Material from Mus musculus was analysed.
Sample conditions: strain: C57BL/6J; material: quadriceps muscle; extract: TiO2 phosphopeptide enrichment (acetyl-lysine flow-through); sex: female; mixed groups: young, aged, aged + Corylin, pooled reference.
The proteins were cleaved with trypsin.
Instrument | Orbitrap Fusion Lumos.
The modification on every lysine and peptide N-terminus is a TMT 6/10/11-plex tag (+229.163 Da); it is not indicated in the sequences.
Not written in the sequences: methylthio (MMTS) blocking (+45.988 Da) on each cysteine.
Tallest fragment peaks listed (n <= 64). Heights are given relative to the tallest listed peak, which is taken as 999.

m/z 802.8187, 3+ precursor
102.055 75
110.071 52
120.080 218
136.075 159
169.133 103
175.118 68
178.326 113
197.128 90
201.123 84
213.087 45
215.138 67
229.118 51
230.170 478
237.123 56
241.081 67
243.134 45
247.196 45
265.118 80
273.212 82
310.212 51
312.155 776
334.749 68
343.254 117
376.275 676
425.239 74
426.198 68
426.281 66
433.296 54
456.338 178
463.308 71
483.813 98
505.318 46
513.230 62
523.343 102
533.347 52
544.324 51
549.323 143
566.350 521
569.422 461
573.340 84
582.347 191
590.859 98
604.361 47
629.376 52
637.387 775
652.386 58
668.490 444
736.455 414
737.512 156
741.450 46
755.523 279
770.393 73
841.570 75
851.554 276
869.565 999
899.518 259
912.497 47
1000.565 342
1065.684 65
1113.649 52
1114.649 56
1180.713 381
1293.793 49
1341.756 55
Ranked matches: {"LLIVSNPVDILTYVAW[Trp->Kynurenin]K": "strong, 90%"}
Intensity explained: 80%; Bond coverage: 15 of 16; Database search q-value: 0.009
Peak labels: immonium Y (136.08), PV-CO internal (169.13), PV internal (197.13), DI-CO internal (201.12), LT internal (215.14), DI internal (229.12), tag ion (230.17), TY-CO internal (237.12), TY internal (265.12), PVD internal (312.16), b1 (343.25), y1 (376.28), PVDI internal (425.24), NPVD internal (426.20), b2 (456.34), y2-NH3 (549.32), y2 (566.35), b3 (569.42), y3 (637.39), b4 (668.49), y4 (736.46), b5-H2O (737.51), b5 (755.52), a6 (841.57), b6-H2O (851.55), b6 (869.57), y5 (899.52), y6 (1000.57), b8 (1065.68), y7 (1113.65), y7 isotope (1114.65), b9 (1180.71), b10 (1293.79), y9 (1341.76)